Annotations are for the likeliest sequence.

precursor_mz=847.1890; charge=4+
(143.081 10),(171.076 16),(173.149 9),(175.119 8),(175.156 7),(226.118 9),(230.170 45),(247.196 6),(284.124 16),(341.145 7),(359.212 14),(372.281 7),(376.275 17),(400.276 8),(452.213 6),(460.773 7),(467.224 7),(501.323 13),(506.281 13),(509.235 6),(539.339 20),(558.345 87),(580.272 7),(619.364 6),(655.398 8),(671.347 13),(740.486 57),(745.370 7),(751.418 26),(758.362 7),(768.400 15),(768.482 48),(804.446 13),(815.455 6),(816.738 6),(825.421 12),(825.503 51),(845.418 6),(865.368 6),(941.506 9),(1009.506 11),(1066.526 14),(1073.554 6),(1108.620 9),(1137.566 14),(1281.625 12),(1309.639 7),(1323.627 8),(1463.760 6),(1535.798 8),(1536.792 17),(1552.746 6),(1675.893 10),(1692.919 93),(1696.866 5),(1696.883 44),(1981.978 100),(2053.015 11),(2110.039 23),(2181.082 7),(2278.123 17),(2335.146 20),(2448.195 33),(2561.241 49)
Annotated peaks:
y1: 175.119
y7: 671.347
y8: 768.400
y9: 825.421
y11: 1009.506
y12: 1066.526
y13: 1137.566
y15: 1323.627
y23: 2278.123
y24: 2335.146
y25: 2448.195
y25+++: 816.738
y26: 2561.241
y27++: 1309.639
b2: 400.276
b3: 501.323
b4: 558.345
b5: 655.398
b6: 768.482
b7: 825.503
b10: 1108.620
a2: 372.281
a6: 740.486
internal-AGP: 226.118
internal-GP[+15.9949]P[+15.9949]: 284.124
internal-GP[+15.9949]P[+15.9949]G: 341.145
internal-PSGPP[+15.9949]: 452.213
internal-PSGPP[+15.9949]G: 509.235
tag ion: 230.170
Suggested sequence: [+229.1629]-GLTGPIGP[+15.9949]P[+15.9949]GP[+15.9949]AGAP[+15.9949]GDK[+229.1629]GEAGPSGPP[+15.9949]GPTGAR, favoured
Observed mass: 3384.727 Da

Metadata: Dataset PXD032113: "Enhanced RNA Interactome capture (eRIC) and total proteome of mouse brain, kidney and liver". Biological source: Mus musculus. Conditions of this sample: strain: C57BL/6J; genotype: wild type. The enzyme used for digestion was trypsin. Mass spectrometer: Orbitrap Fusion Lumos.